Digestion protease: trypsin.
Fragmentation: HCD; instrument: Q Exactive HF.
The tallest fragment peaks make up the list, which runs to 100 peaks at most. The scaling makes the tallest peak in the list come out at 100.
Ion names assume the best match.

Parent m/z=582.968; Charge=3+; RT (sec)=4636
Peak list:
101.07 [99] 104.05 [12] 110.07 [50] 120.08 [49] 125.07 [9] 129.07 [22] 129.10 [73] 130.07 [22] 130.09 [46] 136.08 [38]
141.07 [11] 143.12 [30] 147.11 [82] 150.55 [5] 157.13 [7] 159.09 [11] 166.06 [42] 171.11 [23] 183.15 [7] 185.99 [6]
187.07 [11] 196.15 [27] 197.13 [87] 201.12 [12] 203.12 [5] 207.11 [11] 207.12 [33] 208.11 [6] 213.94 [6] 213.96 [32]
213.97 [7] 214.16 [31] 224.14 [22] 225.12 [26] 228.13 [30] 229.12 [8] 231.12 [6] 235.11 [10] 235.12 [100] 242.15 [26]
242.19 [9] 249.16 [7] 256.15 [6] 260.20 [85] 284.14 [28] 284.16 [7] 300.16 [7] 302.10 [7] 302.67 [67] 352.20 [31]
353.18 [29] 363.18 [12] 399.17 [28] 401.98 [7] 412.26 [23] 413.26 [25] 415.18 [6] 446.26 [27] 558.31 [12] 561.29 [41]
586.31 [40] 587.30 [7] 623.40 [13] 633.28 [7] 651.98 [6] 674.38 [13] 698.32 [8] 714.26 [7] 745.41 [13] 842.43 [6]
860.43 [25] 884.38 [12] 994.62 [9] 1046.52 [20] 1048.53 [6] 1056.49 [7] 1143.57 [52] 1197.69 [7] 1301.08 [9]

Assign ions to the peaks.
147.11 (y1+) | 260.20 (y2+) | 446.26 (y4+) | 561.29 (y5+) | 674.38 (y6+) | 745.41 (y7+) | 860.43 (y8+) | 1046.52 (y9+) | 1143.57 (y10+) | 242.15 (b2+) | 302.67 (b5++) | 129.10 (y1-H2O+) | 130.09 (y1-NH3+) | 242.19 (y2-H2O+) | 842.43 (y8-H2O+) | 224.14 (b2-H2O+) | 225.12 (b2-NH3+) | 352.20 (b3-H2O+) | 353.18 (b3-NH3+) | 586.31 (b5-H2O+) | 587.30 (b5-NH3+) | 1056.49 (b9-NH3+) | 101.07 (a1+) | 214.16 (a2+) | 187.07 (internal DA) | 201.12 (internal LD-CO) | 207.12 (internal PH-CO) | 229.12 (internal LD) | 235.12 (internal PH) | 256.15 (internal PW-CO) | 284.14 (internal PW) | 300.16 (internal DAL) | 302.10 (internal DAD) | 363.18 (internal QPH) | 399.17 (internal PWD) | 415.18 (internal DALD) | 633.28 (internal PHPWD) | 698.32 (internal PWDALD) | 110.07 (immonium H) | 159.09 (immonium W)

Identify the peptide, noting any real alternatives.
QLQPHPWDALDADLK (very strong, 99%)